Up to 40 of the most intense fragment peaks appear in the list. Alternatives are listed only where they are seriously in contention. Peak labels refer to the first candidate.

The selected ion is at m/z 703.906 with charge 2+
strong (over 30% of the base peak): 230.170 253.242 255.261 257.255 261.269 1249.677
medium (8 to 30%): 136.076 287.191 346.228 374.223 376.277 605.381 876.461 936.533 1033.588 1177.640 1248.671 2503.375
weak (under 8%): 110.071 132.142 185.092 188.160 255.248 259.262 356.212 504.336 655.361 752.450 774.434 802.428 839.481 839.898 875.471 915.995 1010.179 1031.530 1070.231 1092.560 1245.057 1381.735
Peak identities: {"376.277": "y1 +K[TMT6plex]", "504.336": "y2 +Q", "605.381": "y3 +T", "752.450": "y4 +F", "839.481": "y5 +S", "936.533": "y6 +P", "1033.588": "y7 +P", "287.191": "b1 +[TMT6plex]-G", "374.223": "b2 +S", "655.361": "b5 +PPS", "802.428": "b6 +F", "1031.530": "b8 +TQ", "356.212": "b2-H2O", "346.228": "a2", "774.434": "a6", "230.170": "intact tag"}
Peptide candidates:
1. [TMT6plex]-GSPPSFTQK[TMT6plex] (99%)
Chemical formula: C58[13C]8H105N13[15N]2O18
Monoisotopic mass: 1405.7971 Da
Matched intensity: 31%
Bond coverage: 8 of 8
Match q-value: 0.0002
Taxon: Mytilus galloprovincialis
Neutral mass: 1405.797 Da

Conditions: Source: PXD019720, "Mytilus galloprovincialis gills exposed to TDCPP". The sample was prepared from Mytilus galloprovincialis. Sample conditions: run type: fraction series; material: gills; mixed conditions: control, solvent control (acetone) and TDCPP 10 µg/L at 7 and 28 days; extract: high pH reversed-phase peptide fraction; fraction: fraction 6. The digesting enzyme was trypsin. MS instrument: LTQ Orbitrap Elite.